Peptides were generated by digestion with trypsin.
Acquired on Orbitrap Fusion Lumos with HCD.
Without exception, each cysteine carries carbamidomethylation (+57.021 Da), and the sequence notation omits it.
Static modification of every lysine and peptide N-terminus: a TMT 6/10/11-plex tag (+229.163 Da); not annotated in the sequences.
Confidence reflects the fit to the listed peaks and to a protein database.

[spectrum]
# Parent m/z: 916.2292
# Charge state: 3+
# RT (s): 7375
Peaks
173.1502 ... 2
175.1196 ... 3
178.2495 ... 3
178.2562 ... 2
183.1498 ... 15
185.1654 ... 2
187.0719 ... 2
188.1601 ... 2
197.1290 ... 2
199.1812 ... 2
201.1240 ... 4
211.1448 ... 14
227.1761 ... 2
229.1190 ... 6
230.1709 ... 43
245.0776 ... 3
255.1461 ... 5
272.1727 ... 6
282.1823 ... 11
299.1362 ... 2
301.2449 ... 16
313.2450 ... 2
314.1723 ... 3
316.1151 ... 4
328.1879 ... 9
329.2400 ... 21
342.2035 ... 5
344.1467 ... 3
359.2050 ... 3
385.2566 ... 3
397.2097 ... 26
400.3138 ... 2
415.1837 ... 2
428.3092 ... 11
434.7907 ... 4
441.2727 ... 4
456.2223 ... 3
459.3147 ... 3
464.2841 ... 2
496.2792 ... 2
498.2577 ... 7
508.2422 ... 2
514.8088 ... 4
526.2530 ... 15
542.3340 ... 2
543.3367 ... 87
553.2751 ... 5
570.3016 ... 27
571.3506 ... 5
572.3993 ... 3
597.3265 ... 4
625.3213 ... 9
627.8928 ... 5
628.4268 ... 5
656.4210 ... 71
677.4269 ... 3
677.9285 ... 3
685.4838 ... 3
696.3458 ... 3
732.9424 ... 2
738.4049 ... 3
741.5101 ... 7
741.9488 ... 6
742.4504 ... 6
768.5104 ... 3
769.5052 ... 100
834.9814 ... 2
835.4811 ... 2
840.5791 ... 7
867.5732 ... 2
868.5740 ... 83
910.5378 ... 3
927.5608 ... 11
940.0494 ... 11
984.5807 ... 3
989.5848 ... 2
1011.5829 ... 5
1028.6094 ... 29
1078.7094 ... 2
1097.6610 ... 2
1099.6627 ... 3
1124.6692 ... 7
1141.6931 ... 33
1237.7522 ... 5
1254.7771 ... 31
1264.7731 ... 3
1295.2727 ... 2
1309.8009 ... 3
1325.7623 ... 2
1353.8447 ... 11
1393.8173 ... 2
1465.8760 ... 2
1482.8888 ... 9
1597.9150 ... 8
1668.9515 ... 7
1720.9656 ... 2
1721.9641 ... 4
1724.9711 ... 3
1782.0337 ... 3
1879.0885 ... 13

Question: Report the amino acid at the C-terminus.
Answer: That is arginine (R).

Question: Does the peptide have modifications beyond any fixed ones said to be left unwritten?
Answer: None to report.

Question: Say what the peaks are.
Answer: [(175.1196, "y1"), (272.1727, "y2"), (359.2050, "y3"), (570.3016, "y5"), (927.5608, "y6"), (464.2841, "y6^2"), (1028.6094, "y7"), (514.8088, "y7^2"), (1141.6931, "y8"), (571.3506, "y8^2"), (1254.7771, "y9"), (627.8928, "y9^2"), (1353.8447, "y10"), (677.4269, "y10^2"), (1482.8888, "y11"), (741.9488, "y11^2"), (1597.9150, "y12"), (1668.9515, "y13"), (834.9814, "y13^2"), (1782.0337, "y14"), (1879.0885, "y15"), (940.0494, "y15^2"), (989.5848, "y16^2"), (329.2400, "b1"), (428.3092, "b2"), (543.3367, "b3"), (656.4210, "b4"), (769.5052, "b5"), (868.5740, "b6"), (1078.7094, "b8"), (1264.7731, "b10"), (1393.8173, "b11"), (255.1461, "y2-NH3"), (456.2223, "y4-NH3"), (553.2751, "y5-NH3"), (1011.5829, "y7-NH3"), (1124.6692, "y8-NH3"), (1237.7522, "y9-NH3"), (1465.8760, "y11-NH3"), (732.9424, "y11-H2O^2"), (301.2449, "a1"), (400.3138, "a2"), (628.4268, "a4"), (741.5101, "a5"), (840.5791, "a6"), (183.1498, "internal-PL-CO"), (187.0719, "internal-AD"), (197.1290, "internal-VP"), (199.1812, "internal-IL-CO"), (201.1240, "internal-DI-CO"), (211.1448, "internal-PL"), (227.1761, "internal-IL"), (229.1190, "internal-DI"), (245.0776, "internal-DE"), (282.1823, "internal-PLA"), (299.1362, "internal-PNS"), (316.1151, "internal-ADE"), (328.1879, "internal-VDI"), (342.2035, "internal-DIL"), (344.1467, "internal-DEV"), (397.2097, "internal-PLAD"), (415.1837, "internal-ADEV"), (441.2727, "internal-VDIL"), (459.3147, "internal-TK"), (526.2530, "internal-PLADE"), (572.3993, "internal-ITK"), (625.3213, "internal-PLADEV"), (685.4838, "internal-IITK"), (230.1709, "tag ion"), (677.9285, "y10^2 M+1"), (742.4504, "y11^2 M+1"), (835.4811, "y13^2 M+1")]

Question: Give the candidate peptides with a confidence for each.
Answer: {"VVDILVPLADEVIITKPNSPR": "very high"}

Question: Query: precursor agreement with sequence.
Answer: Error +9.0 ppm vs. calculated m/z 916.2209.